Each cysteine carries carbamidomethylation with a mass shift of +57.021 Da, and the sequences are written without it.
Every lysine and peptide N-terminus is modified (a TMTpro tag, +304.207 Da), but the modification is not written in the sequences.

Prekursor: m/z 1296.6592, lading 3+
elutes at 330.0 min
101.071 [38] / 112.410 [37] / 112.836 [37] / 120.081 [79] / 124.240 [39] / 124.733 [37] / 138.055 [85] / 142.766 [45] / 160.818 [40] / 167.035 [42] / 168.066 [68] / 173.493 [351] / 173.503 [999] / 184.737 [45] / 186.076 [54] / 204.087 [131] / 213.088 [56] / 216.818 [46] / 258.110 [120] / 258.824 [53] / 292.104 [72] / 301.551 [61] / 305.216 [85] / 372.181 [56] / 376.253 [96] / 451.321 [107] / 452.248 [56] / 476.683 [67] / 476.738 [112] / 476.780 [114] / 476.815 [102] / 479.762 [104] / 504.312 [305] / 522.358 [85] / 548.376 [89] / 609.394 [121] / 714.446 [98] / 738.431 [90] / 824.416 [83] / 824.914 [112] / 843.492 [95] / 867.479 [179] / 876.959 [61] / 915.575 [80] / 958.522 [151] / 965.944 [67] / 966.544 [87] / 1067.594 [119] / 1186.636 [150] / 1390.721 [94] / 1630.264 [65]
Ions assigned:
- y1+ +K, 451.32
- y2+ +A, 522.36
- y3+ +S, 609.39
- y4+ +E, 738.43
- y5+ +E, 867.48
- y6+ +V, 966.54
- y7+ +T, 1067.59
- b1+ +A, 376.25
- b2+ +Q, 504.31
- b4+ +PL, 714.45
- b5+ +E, 843.49
- b6+ +D, 958.52
- b8+ +LD, 1186.64
- b10+ +GF, 1390.72
- immonium Q, 101.07
- immonium F, 120.08
- cleaved tag, 305.22
Peptide matches:
- AQPLEDLDGFQELFQTPAGASDSVTVEESAK 90%
Chemical formula: C158[13C]14H269N37[15N]4O60
Monoisotopic mass: 3886.9610 Da
Matched intensity: 36%
Backbone bonds with an ion: 14 of 30
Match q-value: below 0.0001
From protein: Proliferation marker protein Ki-67 (Mki67, E9PVX6)
Position in protein: 2147-2177
Precursor neutral mass: 3886.956 Da
Residues the ladder does not order: P3-L4, L7-D8, G9-F10, Q11-V24

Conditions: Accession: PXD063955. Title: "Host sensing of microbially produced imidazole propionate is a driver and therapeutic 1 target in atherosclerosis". The sample was prepared from Mus musculus. Cleavage enzyme: trypsin. Instrument used: Orbitrap Fusion. Fragmentation used: HCD.